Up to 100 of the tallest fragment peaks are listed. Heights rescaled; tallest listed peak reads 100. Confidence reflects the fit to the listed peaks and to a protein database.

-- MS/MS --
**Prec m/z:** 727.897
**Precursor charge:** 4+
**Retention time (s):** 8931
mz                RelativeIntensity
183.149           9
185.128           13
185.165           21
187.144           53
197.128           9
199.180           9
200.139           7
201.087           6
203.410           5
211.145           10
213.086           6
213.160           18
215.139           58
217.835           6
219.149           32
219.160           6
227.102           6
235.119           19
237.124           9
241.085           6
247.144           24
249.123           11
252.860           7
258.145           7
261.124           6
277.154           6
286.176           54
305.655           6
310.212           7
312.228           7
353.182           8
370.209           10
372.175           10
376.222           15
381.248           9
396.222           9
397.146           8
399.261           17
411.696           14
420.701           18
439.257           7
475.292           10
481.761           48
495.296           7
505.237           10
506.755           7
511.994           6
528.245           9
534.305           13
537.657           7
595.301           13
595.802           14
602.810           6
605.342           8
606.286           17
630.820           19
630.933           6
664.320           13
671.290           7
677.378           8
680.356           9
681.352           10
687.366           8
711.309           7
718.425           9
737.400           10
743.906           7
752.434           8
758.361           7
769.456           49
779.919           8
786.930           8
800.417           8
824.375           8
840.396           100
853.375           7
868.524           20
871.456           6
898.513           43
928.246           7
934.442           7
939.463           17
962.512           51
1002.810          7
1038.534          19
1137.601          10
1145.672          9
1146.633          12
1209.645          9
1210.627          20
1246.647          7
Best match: TLALLGGDGGAIKPHADLAVVVPHTGSADR 90%
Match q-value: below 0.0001
Protein: Phosphoheptose isomerase (gmhA, Q8KAW3)
Residues: 157-186
Taxon: Chlorobaculum tepidum
Precursor neutral mass: 2907.559 Da
Order taken from the database: T1-L2, L5-K13, P14-A19, G26-R30
Peak labels:
y5 505.237
y6 606.286
y7²⁺ 372.175
y8 840.396
y8²⁺ 420.701
y9 939.463
y10 1038.534
y11 1137.601
y17²⁺ 871.456
b2 215.139
b3 286.176
b4 399.261
y8-H2O²⁺ 411.696
y26-H2O²⁺ 1246.647
b2-H2O 197.128
b4-H2O 381.248
a2 187.144
Likely also present: FVFTPM[Oxidation]IAPYVR (2+), giving b2 247.144, y4 534.305, y5 605.342, y6 718.425, y8 962.512, y10 1210.627

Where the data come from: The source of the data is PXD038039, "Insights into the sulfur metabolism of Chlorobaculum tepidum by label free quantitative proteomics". Sampled organism(s): Chlorobaculum tepidum TLS. Conditions of this sample: material: whole cell lysate; time: 40 hours post incubation. The proteins were cleaved with trypsin. Ions fragmented via HCD.